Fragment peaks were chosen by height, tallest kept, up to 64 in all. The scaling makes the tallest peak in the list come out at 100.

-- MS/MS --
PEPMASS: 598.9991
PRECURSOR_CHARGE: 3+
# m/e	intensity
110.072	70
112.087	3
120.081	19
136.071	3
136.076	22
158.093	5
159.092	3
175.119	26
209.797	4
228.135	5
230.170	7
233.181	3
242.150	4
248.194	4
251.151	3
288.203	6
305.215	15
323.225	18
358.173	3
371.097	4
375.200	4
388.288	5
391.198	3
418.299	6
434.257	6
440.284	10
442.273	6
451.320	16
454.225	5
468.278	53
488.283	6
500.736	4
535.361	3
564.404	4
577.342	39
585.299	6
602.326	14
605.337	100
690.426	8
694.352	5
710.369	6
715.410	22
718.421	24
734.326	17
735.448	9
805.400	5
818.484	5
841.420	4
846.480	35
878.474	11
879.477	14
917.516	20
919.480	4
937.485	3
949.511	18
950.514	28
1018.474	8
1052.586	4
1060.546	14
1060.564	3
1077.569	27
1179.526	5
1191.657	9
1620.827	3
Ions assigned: 175.12 (y1); 375.20 (y3); 488.28 (y4); 602.33 (y5); 715.41 (y6); 878.47 (y7); 949.51 (y8); 1077.57 (y9); 468.28 (b1); 605.34 (b2); 718.42 (b3); 846.48 (b4); 917.52 (b5); 158.09 (y1-NH3); 358.17 (y3-NH3); 585.30 (y5-NH3); 1060.55 (y9-NH3); 440.28 (a1); 577.34 (a2); 690.43 (a3); 818.48 (a4); 228.14 (int(LN)); 242.15 (int(LQ)); 251.15 (int(HL)); 391.20 (int(YLN)); 110.07 (imm(H)); 112.09 (imm(R-NH3)); 136.08 (imm(Y)); 305.22 (whole tag)
Putative peptide: [TMTpro]-YHLQAYLNLAER, 0.99
PTMs: a TMTpro tag on the N-terminus
Monoisotopic mass: 1793.9749 Da
Precursor mass error: +0.3 ppm
Share of listed intensity explained: 69%
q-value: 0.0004
Protein match: Transmembrane protein 161A (TMEM161A, A0A9F2QYP7)
Position in protein: 333-344
Taxon: Python bivittatus
Order not shown by the fragments: A10-E11

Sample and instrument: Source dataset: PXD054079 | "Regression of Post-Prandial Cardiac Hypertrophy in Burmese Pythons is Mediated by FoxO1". The sample derives from Python bivittatus. Sample conditions: material: heart ventricle tissue; mixed: pooled feeding timepoints (TMT multiplex). Digestion of the proteins employed trypsin. Data were collected on Q Exactive HF-X. The peak lists were processed by MaxQuant, which moves fragments of known charge to their 1+ m/z.